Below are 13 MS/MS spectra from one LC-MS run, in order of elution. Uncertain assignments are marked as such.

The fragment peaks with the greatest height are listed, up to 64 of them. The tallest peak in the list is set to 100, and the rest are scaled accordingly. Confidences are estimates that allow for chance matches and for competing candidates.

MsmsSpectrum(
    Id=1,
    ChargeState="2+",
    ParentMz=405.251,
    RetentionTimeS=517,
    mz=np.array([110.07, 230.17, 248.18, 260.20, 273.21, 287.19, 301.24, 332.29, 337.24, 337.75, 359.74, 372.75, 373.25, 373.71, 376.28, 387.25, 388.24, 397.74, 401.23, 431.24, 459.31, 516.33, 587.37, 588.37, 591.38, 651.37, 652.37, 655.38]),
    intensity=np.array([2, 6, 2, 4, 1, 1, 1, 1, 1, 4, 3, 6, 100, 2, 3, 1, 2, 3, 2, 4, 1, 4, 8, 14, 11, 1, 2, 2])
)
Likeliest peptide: unidentified

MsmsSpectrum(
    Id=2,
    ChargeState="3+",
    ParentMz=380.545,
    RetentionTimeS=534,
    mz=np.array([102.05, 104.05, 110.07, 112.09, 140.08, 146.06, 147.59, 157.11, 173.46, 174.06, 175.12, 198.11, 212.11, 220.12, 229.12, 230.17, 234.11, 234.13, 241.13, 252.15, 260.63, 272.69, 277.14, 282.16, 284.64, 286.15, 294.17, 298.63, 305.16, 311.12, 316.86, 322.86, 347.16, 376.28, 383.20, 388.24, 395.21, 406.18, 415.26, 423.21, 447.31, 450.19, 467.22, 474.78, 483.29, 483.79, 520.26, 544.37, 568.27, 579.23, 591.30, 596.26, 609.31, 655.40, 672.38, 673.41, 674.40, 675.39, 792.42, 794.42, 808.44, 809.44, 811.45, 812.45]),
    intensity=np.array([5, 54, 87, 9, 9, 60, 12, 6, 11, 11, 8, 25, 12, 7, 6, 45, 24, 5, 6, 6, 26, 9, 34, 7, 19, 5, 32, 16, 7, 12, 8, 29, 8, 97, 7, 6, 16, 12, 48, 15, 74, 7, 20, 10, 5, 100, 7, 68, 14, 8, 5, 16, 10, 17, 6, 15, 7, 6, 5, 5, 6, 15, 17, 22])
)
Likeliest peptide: [Acetyl]-MHREPAK[TMT6plex]
Confidence in the match: 99%
Order taken from the database: none
Ions assigned:
376.28	y_1
447.31	y_2
544.37	y_3
272.69	y_3++
673.41	y_4
415.26	y_5++
483.79	y_6++
322.86	y_6+++
174.06	b_1
311.12	b_2
467.22	b_3
234.11	b_3++
596.26	b_4
298.63	b_4++
347.16	b_5++
655.40	y_4-H2O
474.78	y_6-H2O++
450.19	b_3-NH3
579.23	b_4-NH3
146.06	a_1
568.27	a_4
286.15	internal RE
294.17	internal HR
383.20	internal REP
423.21	internal HRE
520.26	internal HREP
102.05	Imm-E
104.05	Imm-M
110.07	Imm-H
112.09	Imm-R-NH3
230.17	tag ion

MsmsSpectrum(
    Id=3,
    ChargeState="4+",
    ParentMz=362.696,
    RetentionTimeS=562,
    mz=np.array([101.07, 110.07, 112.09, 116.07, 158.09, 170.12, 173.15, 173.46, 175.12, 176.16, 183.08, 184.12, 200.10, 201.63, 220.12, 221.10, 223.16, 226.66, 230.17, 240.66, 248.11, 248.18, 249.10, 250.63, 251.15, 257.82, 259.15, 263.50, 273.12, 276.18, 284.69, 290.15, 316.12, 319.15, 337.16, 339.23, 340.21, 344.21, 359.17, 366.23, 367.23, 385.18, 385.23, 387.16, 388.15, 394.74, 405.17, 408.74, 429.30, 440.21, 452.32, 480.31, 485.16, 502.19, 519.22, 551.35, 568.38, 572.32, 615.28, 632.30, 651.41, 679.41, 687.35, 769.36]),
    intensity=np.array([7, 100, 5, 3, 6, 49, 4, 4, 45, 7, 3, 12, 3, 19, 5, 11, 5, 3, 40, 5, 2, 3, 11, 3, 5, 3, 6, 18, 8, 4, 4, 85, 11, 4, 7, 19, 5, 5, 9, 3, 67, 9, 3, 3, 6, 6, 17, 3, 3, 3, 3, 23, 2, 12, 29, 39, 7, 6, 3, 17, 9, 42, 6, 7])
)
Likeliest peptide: none found

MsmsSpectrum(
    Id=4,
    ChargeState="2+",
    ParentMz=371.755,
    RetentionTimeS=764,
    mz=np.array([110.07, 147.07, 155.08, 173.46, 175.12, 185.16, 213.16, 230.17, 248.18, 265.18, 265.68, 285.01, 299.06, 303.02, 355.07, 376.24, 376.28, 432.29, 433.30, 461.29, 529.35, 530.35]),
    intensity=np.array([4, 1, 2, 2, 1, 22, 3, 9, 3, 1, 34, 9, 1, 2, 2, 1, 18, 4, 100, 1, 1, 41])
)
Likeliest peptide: none found

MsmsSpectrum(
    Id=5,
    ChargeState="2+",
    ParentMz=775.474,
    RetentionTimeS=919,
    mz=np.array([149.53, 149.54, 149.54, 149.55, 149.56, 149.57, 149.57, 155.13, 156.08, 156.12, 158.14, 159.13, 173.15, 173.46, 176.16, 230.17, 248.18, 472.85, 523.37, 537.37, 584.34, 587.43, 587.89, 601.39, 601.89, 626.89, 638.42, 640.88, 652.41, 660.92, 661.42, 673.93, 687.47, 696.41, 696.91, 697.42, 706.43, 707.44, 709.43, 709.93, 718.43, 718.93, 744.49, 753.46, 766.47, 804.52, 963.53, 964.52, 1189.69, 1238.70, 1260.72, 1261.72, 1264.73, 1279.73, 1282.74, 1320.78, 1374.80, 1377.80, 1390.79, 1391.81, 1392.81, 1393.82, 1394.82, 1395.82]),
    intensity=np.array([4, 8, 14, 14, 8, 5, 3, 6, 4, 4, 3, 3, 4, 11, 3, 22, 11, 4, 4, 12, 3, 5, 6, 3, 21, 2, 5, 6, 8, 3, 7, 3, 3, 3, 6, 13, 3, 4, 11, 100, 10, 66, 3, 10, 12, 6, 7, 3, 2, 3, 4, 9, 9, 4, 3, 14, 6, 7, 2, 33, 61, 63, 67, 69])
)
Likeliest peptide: no peptide assigned

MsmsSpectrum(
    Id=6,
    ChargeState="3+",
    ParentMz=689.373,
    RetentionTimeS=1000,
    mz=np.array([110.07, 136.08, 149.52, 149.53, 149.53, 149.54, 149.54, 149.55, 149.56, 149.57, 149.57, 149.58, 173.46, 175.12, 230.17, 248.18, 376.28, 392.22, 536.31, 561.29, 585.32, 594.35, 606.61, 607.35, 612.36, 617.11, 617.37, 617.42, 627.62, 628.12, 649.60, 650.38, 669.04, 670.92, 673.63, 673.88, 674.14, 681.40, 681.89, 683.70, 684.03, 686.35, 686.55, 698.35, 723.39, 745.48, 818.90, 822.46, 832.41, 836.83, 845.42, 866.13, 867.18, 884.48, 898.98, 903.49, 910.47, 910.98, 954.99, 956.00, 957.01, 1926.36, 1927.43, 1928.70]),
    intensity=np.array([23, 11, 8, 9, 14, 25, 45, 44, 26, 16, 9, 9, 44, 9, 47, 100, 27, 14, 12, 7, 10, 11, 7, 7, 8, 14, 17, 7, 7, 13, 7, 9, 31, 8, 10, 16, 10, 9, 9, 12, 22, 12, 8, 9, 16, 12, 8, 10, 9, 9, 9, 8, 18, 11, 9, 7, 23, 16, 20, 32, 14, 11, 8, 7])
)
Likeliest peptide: [TMT6plex]-AMEHFPNHQQLQK[TMT6plex]
Confidence in the match: 70%
Ions assigned:
376.28	y_1
617.42	y_3
745.48	y_4
561.29	b_3
698.35	b_4
845.42	b_5
683.70	precursor-NH3+++
110.07	Imm-H
230.17	tag ion
684.03	precursor-NH3+++ M+1

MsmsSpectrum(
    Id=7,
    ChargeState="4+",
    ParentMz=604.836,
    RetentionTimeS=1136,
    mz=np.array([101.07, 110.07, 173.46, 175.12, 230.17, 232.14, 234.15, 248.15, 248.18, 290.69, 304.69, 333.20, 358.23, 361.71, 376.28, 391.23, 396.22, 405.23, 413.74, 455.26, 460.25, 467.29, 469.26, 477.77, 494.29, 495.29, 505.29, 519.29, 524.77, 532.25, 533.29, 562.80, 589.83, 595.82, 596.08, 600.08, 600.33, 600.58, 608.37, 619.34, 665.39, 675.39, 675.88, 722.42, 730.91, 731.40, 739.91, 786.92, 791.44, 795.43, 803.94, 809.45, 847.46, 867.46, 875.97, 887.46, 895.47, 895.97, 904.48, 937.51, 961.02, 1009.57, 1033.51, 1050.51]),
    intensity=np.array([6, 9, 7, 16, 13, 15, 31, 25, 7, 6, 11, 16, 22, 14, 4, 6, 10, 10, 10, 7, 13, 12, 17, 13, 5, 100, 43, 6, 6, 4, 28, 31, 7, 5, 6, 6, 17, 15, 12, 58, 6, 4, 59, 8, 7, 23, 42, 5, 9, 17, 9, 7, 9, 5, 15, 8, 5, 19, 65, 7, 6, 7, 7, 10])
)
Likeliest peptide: unknown

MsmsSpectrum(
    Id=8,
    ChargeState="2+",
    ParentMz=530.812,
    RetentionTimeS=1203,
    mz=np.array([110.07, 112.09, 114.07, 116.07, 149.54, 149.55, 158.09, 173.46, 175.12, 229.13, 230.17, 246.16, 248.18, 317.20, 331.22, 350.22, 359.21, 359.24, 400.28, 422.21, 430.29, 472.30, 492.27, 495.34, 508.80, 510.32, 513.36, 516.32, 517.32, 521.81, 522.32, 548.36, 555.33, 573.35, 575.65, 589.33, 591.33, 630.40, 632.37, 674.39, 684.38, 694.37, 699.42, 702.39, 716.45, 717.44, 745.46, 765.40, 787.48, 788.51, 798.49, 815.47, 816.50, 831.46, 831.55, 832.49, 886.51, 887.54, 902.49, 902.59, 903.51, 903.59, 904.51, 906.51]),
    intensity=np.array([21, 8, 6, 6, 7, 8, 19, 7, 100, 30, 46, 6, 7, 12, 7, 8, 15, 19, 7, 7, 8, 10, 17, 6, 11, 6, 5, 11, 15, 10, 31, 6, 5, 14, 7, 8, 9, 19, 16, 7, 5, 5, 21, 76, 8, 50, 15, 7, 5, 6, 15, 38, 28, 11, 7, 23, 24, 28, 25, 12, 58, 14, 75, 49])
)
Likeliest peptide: [TMT6plex]-ELTELAR
Confidence in the match: 85%
Order taken from the database: none
Ions assigned:
175.12	y_1
246.16	y_2
359.24	y_3
589.33	y_5
359.21	b_1
472.30	b_2
573.35	b_3
702.39	b_4
815.47	b_5
886.51	b_6
158.09	y_1-NH3
229.13	y_2-NH3
555.33	b_3-H2O
684.38	b_4-H2O
331.22	a_1
674.39	a_4
787.48	a_5
521.81	precursor-H2O++
112.09	Imm-R-NH3
230.17	tag ion
Likely also present: [TMT6plex]-SISISVAR, charge 2, m/z 531.33; its peaks: b_2 430.29, b_3 517.32, b_4 630.40, y_6 632.37, b_5 717.44, y_7 745.46, b_7 887.54

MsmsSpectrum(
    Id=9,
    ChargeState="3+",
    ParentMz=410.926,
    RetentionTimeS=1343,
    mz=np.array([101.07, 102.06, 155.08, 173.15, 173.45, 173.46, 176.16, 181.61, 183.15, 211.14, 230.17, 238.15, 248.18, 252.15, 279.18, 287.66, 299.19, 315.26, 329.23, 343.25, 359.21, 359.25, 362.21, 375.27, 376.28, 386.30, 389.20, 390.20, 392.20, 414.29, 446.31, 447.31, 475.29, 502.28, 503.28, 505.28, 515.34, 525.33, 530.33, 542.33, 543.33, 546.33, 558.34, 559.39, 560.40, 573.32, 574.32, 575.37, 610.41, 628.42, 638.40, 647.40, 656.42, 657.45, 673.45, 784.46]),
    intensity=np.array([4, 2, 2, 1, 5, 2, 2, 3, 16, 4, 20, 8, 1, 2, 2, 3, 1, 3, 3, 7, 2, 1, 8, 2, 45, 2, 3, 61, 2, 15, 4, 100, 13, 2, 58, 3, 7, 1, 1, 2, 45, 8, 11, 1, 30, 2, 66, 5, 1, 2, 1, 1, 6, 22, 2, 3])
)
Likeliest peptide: [TMT6plex]-SAWPLAK[TMT6plex]
Confidence in the match: 55%
Next best: [TMT6plex]-MAAAPALK[TMT6plex], 10%
More than one sequence is compatible with the scan.
Ions assigned, assuming the first:
376.28	y_1
447.31	y_2
560.40	y_3
657.45	y_4
329.23	y_4++
574.32	b_3
784.46	b_5
359.25	y_1-NH3
546.33	a_3
183.15	internal PL-CO
211.14	internal PL
230.17	tag ion

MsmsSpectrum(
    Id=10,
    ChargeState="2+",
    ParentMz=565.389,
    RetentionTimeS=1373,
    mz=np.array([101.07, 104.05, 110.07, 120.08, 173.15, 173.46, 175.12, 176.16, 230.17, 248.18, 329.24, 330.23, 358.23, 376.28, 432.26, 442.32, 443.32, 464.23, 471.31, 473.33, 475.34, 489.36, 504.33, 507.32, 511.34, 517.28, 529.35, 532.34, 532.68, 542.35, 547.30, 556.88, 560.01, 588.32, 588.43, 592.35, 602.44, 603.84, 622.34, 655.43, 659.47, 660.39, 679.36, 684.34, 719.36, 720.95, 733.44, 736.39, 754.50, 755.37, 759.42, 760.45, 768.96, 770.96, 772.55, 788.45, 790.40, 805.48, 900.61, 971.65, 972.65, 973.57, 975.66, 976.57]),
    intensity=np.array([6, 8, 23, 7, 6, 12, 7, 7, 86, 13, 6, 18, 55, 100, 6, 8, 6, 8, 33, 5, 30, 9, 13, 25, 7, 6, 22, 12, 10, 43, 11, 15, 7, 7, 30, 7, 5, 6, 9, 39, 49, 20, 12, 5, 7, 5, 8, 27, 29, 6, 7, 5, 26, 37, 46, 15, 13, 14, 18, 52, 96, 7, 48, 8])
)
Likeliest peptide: no reliable match

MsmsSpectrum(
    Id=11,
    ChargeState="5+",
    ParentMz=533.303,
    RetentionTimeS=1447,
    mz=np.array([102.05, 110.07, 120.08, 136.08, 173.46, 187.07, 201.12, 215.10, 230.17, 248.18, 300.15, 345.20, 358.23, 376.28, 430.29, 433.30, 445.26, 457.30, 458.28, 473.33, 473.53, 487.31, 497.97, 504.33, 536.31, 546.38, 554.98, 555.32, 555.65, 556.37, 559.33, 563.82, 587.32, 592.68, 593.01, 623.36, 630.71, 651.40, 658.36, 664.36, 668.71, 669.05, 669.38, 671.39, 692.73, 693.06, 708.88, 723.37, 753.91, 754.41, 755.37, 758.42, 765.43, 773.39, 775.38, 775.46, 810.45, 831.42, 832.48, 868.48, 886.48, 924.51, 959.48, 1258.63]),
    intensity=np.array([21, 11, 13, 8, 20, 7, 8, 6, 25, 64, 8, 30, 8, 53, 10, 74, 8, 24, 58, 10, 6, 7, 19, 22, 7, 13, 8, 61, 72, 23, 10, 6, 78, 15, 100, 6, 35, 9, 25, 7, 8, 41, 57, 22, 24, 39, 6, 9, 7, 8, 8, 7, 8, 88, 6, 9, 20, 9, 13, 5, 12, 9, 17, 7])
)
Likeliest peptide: no confident match

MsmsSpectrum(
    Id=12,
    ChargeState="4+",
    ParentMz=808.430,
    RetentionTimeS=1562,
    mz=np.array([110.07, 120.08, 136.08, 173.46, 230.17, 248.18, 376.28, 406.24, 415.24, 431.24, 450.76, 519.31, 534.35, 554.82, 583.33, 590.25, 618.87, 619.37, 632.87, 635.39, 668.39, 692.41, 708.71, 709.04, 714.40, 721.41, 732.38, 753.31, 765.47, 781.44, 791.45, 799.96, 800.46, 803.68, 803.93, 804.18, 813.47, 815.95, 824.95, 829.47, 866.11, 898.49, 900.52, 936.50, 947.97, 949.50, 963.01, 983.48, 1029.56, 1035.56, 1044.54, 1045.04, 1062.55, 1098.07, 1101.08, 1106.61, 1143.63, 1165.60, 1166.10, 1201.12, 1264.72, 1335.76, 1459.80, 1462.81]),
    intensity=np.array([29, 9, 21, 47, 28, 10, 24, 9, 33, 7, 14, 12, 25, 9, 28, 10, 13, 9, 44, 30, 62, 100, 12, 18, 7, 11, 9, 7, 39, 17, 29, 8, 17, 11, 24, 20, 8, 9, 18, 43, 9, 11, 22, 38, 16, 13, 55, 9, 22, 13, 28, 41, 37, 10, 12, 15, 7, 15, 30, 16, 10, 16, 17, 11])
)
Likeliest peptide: no reliable match

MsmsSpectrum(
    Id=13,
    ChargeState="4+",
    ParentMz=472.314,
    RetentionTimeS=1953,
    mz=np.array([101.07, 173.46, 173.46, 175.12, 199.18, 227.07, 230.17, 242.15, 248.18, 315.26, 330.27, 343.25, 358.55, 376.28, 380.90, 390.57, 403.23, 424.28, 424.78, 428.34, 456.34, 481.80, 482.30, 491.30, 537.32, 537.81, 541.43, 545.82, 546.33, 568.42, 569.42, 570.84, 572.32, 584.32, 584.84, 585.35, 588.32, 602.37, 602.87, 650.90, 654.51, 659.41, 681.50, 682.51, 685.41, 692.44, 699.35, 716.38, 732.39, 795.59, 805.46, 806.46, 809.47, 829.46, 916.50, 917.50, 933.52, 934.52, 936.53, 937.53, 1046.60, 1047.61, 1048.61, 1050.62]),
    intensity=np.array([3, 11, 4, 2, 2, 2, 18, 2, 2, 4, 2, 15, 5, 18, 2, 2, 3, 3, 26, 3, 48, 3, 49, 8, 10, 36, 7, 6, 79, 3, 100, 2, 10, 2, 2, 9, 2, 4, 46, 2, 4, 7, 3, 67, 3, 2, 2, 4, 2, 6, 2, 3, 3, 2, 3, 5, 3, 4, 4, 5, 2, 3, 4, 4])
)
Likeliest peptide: [TMT6plex]-LLLLLQDK[TMT6plex]DK[TMT6plex]
Confidence in the match: 99%
Order taken from the database: none
Ions assigned:
376.28	y_1
491.30	y_2
424.78	y_3++
482.30	y_4++
546.33	y_5++
602.87	y_6++
659.41	y_7++
343.25	b_1
456.34	b_2
569.42	b_3
682.51	b_4
795.59	b_5
537.32	y_5-H2O++
537.81	y_5-NH3++
650.90	y_7-NH3++
315.26	a_1
428.34	a_2
541.43	a_3
654.51	a_4
242.15	internal LQ
588.32	internal DK[TMT6plex]D
716.38	internal QDK[TMT6plex]D
101.07	Imm-Q
230.17	tag ion

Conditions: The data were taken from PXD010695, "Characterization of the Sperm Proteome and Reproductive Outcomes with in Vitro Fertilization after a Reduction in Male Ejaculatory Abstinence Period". The specimen is from Homo sapiens. Conditions of this sample: material: sperm from semen; clinical group: normal. Protease used: trypsin. Peptides were fragmented with HCD and the spectra were recorded on Orbitrap Fusion.